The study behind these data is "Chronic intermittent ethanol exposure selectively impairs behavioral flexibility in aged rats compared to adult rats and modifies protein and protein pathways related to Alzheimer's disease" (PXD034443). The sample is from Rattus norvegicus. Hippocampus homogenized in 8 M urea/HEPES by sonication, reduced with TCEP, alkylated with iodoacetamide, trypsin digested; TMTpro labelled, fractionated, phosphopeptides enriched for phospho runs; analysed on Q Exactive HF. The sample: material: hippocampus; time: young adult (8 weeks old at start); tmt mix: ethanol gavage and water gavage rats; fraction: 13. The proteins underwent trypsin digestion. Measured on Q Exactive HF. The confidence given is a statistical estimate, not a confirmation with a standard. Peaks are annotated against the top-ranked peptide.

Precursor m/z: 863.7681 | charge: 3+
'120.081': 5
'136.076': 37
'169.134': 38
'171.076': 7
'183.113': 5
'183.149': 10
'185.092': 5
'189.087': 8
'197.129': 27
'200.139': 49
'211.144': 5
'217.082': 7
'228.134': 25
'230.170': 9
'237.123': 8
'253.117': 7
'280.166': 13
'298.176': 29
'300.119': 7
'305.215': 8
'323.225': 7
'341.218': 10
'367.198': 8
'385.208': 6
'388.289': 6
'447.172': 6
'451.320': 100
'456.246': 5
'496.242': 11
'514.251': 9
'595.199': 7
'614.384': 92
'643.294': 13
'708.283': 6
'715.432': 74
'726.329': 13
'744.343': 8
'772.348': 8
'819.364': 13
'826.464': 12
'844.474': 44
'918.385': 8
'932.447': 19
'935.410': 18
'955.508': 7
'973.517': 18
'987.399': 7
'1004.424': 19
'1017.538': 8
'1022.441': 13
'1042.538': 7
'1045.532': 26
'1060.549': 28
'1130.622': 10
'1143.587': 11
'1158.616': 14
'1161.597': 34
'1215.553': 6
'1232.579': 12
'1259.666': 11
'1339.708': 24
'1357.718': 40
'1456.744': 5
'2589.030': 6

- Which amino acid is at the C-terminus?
  K (lysine).

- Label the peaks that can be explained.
  - imm(Y), 136.08
- int(PV-CO), 169.13
- int(TS-H2O), 171.08
- int(PI-CO), 183.15
- int(SP), 185.09
- int(TS), 189.09
- int(PV), 197.13
- a(2), 200.14
- int(PI), 211.14
- int(SE), 217.08
- b(2), 228.13
- int(SPI-H2O), 280.17
- int(SPI), 298.18
- cleaved tag, 305.22
- b(3), 341.22
- int(PVTS), 385.21
- int(TSEE), 447.17
- y(1), 451.32
- b(4), 456.25
- int(PVTSE), 514.25
- y(2), 614.38
- int(PVTSEE), 643.29
- y(3), 715.43
- b(7), 772.35
- y(4)-H2O, 826.46
- y(4), 844.47
- b(8)-NH3, 918.39
- b(8), 935.41
- y(5)-H2O, 955.51
- y(5), 973.52
- b(9)-H2O, 1004.42
- b(9), 1022.44
- y(6)-H2O, 1042.54
- y(6), 1060.55
- y(7)-H2O, 1143.59
- y(7), 1161.60
- b(11)-NH3, 1215.55
- b(11), 1232.58
- y(9)-H2O, 1339.71
- y(9), 1357.72

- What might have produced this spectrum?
  1. NILDSDNYSPIPVTSEETYK(tmtpro)	99%

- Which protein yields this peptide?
  Exocyst complex component (Exoc6b, A0ABK0M2U2), residues 446 to 465.

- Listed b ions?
  b2, b3, b4, b7, b8, b9 and b11.